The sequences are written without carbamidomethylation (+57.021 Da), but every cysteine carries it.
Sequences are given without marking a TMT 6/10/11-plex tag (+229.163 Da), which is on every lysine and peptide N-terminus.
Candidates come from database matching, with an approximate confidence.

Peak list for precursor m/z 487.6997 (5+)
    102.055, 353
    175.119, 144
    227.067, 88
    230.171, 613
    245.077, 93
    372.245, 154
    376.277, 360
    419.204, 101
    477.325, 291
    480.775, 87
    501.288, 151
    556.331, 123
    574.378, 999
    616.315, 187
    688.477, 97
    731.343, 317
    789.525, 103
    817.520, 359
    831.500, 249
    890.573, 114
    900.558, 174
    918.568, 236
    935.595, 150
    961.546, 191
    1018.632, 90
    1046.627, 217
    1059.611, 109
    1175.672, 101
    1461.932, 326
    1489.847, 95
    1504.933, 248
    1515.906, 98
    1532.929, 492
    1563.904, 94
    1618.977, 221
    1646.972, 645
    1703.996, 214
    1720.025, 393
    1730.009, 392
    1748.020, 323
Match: KTETQEKNTLPTK 0.99
Modified residues: only the fixed ones
Calculated monoisotopic mass: 2433.4614 Da
Mass error: +0.3 ppm
Intensity explained: 71%
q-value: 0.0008
Protein's organism: Homo sapiens
Peak annotations: 102.055: immonium E | 230.171: cleaved tag | 376.277: y1 | 477.325: y2 | 574.378: y3 | 688.477: b2 | 789.525: a3 | 817.520: b3 | 890.573: a4 | 900.558: b4-H2O | 918.568: b4 | 1018.632: a5 | 1046.627: b5 | 1175.672: b6 | 1504.933: a7 | 1515.906: b7-NH3 | 1532.929: b7 | 1618.977: a8 | 1646.972: b8 | 1720.025: a9 | 1730.009: b9-H2O | 1748.020: b9

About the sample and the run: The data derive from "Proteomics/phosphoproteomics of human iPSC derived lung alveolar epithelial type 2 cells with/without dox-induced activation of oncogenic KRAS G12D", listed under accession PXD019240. The material is from Homo sapiens. Experimental condition: strain: iPSC line with NKX2-1 GFP and SFTPC tdTomato reporters; material: iPSC-derived alveolar epithelial type 2 cells; genotype: doxycycline-inducible KRAS G12D in AAVS1; extract: whole proteome; tmt mix: doxycycline vs vehicle. The digestion used trypsin. The experiment used Q Exactive HF-X as its mass spectrometer. Note that fragments of known charge are reported as if singly charged.